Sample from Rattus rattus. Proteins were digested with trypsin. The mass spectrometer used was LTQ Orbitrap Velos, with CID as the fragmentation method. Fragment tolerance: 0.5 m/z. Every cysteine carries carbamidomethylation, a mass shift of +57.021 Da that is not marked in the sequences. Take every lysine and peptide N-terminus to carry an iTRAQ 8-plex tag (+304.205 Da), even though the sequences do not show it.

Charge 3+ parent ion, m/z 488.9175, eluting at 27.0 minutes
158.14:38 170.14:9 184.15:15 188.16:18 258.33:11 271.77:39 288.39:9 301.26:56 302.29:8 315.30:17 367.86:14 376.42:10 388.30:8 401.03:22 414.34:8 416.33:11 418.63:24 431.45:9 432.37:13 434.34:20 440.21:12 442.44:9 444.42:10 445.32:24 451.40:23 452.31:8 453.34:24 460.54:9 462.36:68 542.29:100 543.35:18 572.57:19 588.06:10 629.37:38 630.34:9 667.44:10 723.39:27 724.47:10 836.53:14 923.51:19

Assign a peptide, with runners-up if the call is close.
ECELSPGVNR - high, 99%

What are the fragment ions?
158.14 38 y1-NH3
170.14 9 ?
184.15 15 ?
188.16 18 ?
258.33 11 ?
271.77 39 y5(2+)
288.39 9 ?
301.26 56 ?
302.29 8 ?
315.30 17 y6(2+)
367.86 14 ?
376.42 10 ?
388.30 8 y3
401.03 22 ?
414.34 8 ?
416.33 11 ?
418.63 24 ?
431.45 9 ?
432.37 13 ?
434.34 20 b1
440.21 12 ?
442.44 9 ?
444.42 10 ?
445.32 24 y4
451.40 23 ?
452.31 8 ?
453.34 24 b5-H2O(2+)
460.54 9 ?
462.36 68 b5(2+)
542.29 100 y5
543.35 18 y5+i
572.57 19 ?
588.06 10 ?
629.37 38 y6
630.34 9 y6+i
667.44 10 ?
723.39 27 b3
724.47 10 b3+i
836.53 14 b4
923.51 19 b5

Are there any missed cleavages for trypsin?
There are none.

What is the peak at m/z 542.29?
That's y5 at m/z 542.29, in other words the last 5 residues (PGVNR), charge 1+.

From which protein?
Arsenite-resistance protein 2 (Srrt, A0A8I6AM26, Rattus norvegicus), residues 488 to 497.